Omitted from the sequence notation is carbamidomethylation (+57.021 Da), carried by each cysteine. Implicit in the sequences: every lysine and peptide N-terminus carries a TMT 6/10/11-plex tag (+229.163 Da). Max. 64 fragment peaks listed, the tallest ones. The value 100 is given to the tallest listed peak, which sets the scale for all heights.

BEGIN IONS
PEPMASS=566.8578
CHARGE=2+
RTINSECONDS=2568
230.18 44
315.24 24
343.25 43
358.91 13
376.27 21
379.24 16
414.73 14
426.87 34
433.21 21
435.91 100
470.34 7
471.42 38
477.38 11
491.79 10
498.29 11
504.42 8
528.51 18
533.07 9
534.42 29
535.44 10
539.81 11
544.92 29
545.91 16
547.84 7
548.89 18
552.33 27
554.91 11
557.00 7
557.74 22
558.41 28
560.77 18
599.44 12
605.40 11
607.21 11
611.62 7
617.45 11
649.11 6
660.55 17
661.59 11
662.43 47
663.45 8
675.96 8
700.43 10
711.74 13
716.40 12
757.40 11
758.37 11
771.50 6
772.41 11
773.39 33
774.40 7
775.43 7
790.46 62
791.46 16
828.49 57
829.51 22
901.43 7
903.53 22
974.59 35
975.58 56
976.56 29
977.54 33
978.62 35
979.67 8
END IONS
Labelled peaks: 376.27 = y1 | 433.21 = y2 | 534.42 = y3 | 605.40 = y4 | 662.43 = y5 | 790.46 = y6 | 343.25 = b1 | 471.42 = b2 | 599.44 = b4 | 700.43 = b5 | 757.40 = b6 | 772.41 = y6-H2O | 315.24 = a1 | 557.74 = p-H2O²⁺ | 535.44 = y3 M+1 | 663.45 = y5 M+1 | 791.46 = y6 M+1
Possible identities:
* IQGATGK, confident, 99%
Modifications: only the fixed ones
Chemical formula: C44[13C]8H91N11[15N]2O14
Calculated monoisotopic mass: 1131.7018 Da
Precursor mass error: -0.6 ppm
Explained intensity: 30%
Backbone bonds with an ion: 6 of 6
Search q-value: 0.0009
Protein: Ral GTPase-activating protein subunit beta (Ralgapb, Q8BQZ4)
Location: 1396-1402
Organism: Mus musculus

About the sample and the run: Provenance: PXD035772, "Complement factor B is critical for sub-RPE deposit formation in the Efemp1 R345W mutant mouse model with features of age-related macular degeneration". Derived from Mus musculus. The peptides come from proteins digested with trypsin. The instrument was Orbitrap Fusion Lumos, and the fragmentation method was CID. Low-resolution MS/MS; allow 0.5 m/z on fragment masses.